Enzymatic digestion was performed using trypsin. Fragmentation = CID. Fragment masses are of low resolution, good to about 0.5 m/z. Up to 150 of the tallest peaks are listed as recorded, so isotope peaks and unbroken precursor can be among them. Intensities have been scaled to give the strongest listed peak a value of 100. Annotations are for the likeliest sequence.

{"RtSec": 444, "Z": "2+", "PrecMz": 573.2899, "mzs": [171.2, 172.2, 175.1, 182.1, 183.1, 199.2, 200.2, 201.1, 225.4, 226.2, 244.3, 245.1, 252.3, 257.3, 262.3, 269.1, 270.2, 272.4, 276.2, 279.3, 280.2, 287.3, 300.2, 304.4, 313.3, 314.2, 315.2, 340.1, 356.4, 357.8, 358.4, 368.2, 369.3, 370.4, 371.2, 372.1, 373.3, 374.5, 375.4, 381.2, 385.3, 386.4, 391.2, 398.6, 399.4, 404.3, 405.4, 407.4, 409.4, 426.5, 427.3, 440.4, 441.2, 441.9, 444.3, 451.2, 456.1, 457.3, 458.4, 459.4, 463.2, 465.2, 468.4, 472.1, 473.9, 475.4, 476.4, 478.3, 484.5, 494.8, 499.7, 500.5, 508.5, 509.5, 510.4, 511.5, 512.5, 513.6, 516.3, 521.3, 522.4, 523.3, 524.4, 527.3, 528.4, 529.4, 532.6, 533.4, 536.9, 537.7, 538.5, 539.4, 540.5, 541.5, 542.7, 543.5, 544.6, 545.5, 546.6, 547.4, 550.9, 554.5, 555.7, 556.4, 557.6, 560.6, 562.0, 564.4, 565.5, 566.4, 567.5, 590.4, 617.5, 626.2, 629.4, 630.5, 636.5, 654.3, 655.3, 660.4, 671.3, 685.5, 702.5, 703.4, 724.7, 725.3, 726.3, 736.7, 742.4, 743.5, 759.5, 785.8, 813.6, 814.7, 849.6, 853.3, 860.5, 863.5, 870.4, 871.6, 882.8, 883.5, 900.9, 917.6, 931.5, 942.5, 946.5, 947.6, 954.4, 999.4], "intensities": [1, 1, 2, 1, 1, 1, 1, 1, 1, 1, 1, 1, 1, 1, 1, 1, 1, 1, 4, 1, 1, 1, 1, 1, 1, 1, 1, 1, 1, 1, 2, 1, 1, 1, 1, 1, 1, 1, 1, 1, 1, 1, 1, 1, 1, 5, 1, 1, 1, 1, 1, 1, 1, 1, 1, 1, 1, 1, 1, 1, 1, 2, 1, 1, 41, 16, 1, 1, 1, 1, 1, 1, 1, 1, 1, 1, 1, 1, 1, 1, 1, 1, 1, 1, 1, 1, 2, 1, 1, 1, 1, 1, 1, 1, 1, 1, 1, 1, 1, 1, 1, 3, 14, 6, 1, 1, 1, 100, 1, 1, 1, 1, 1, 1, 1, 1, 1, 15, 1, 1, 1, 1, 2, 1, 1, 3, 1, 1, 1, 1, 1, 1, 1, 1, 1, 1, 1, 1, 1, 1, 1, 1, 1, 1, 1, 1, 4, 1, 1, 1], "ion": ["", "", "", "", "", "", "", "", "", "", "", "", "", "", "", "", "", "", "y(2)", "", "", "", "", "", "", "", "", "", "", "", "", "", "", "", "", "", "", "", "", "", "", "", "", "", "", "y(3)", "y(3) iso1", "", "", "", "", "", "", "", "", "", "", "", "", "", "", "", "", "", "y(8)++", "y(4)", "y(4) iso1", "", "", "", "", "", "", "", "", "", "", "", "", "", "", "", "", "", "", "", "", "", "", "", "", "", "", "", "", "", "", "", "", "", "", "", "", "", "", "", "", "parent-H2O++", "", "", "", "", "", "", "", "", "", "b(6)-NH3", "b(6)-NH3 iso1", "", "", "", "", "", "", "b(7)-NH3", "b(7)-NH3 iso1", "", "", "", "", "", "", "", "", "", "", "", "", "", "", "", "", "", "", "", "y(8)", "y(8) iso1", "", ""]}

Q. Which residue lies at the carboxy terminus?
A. R, arginine.

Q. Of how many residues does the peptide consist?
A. Residues: 10.

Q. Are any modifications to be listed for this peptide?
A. Yes. What should be reported: oxidation on M4.

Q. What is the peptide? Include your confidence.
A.
  QAPM(+15.99)QVAQTR (prob. 0.99)